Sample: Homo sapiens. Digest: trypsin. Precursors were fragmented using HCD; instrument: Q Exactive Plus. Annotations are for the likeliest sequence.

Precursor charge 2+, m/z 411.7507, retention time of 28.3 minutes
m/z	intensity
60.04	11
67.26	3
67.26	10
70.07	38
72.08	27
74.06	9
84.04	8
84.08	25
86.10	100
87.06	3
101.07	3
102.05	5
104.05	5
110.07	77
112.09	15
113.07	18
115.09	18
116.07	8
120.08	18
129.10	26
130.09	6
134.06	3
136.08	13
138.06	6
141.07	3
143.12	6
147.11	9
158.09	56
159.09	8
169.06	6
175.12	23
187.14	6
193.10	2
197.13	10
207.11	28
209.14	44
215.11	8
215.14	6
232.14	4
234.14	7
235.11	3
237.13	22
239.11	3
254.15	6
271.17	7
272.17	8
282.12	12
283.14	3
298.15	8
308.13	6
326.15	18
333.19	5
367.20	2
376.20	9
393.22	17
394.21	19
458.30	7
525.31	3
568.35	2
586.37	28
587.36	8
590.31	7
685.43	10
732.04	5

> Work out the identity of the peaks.
y1 +R = 175.12, y2 +G = 232.14, y4 +LL = 458.30, y5 +Q = 586.37, y6 +V = 685.43, b2 +HV = 237.13, y1-NH3 = 158.09, y2-NH3 = 215.11, a2 = 209.14, immonium V = 72.08, immonium Q-NH3 = 84.04, immonium L/I = 86.10, immonium Q = 101.07, immonium H = 110.07, immonium R-NH3 = 112.09

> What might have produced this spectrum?
HVQLLGR
Confidence: 0.95

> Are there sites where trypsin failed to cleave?
Zero missed sites.

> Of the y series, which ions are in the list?
y1, y2, y4, y5 and y6.

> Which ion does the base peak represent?
The signal at m/z 86.10 is annotated immonium L/I: the immonium ion of leucine or isoleucine.

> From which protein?
Cytoplasmic FMR1-interacting protein 1 (CYFIP1, Q7L576), residues 754 to 760; the same sequence is also encoded elsewhere (other genes: 1).